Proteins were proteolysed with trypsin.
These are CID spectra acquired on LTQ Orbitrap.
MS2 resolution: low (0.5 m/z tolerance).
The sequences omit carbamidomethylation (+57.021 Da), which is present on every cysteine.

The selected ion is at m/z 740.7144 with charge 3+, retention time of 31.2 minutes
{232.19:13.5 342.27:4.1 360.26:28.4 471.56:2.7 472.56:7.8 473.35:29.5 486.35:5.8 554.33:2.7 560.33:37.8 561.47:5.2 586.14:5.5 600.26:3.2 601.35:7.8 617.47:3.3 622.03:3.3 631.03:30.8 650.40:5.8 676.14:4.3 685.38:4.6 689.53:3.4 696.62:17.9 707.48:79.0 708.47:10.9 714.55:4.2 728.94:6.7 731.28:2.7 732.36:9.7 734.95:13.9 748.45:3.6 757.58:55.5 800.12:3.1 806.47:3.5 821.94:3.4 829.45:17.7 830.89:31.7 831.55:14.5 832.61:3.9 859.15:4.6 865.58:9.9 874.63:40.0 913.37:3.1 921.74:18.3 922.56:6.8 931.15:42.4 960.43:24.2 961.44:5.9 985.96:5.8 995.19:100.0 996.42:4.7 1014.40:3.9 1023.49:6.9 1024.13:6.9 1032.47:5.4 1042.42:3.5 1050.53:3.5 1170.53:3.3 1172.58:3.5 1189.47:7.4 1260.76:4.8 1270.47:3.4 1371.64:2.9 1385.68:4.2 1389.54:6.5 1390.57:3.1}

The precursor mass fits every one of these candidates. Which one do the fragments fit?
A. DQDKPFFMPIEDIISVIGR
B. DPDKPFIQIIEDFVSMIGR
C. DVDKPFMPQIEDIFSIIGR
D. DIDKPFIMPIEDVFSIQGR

D = DIDKPFIMPIEDVFSIQGR. Tally of matched b and y ions: 7 for A, 5 for B, 6 for C and 24 for D.

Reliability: 0.99
Interpreted peaks:
232.19  y2
360.26  y3
473.35  y4
560.33  y5
707.48  y6
806.47  y7
1050.53  y9
1260.76  y11
631.03  y11²⁺
696.62  y12²⁺
829.45  b7
960.43  b8
650.40  b11²⁺
757.58  b13²⁺
830.89  b14²⁺
874.63  b15²⁺
931.15  b16²⁺
995.19  b17²⁺
1023.49  b18²⁺
342.27  y3-H2O
748.45  b13-H2O²⁺
821.94  b14-H2O²⁺
865.58  b15-H2O²⁺
734.95  parent-H2O³⁺
561.47  y5 M+1
708.47  y6 M+1
961.44  b8 M+1